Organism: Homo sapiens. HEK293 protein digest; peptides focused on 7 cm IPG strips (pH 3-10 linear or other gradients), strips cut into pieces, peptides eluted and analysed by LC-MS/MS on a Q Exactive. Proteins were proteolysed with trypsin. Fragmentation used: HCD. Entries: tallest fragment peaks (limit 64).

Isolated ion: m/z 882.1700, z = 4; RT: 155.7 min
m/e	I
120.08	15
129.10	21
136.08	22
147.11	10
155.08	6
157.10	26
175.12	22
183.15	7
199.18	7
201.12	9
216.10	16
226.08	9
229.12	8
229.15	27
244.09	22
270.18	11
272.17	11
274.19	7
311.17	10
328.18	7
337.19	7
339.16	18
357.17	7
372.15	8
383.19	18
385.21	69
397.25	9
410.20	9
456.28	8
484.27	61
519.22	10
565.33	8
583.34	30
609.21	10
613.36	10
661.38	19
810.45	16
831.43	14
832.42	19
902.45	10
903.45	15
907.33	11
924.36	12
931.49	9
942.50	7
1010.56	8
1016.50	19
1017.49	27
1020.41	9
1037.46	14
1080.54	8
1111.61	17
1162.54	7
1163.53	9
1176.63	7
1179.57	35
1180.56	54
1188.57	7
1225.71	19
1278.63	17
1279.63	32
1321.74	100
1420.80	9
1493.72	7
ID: ENLASDMYLISQ(+0.98)MDSDQYVPITTVANLDHIK 75%; alternatively ENLASDMYLISQMDSDQ(+0.98)YVPITTVANLDHIK 10%; alternatively ENLASDMYLISQMDSDQYVPITTVANLDHIK via the M+1 peak 5%
Taxon: Homo sapiens
Observed mass: 3524.651 Da
Annotated peaks for the leading candidate: 129.10 -> y1-H2O, 136.08 -> imm. Y, 147.11 -> y1, 216.10 -> a2, 226.08 -> b2-H2O, 244.09 -> b2, 339.16 -> b3-H2O, 357.17 -> b3, 397.25 -> y3, 410.20 -> b4-H2O, 583.34 -> int PITTVA, 661.38 -> y12++, 810.45 -> y7, 924.36 -> b8, 1010.56 -> y9, 1037.46 -> b9, 1080.54 -> y19++, 1111.61 -> y10, 1179.57 -> y21-H2O++, 1188.57 -> y21++, 1321.74 -> y12, 1420.80 -> y13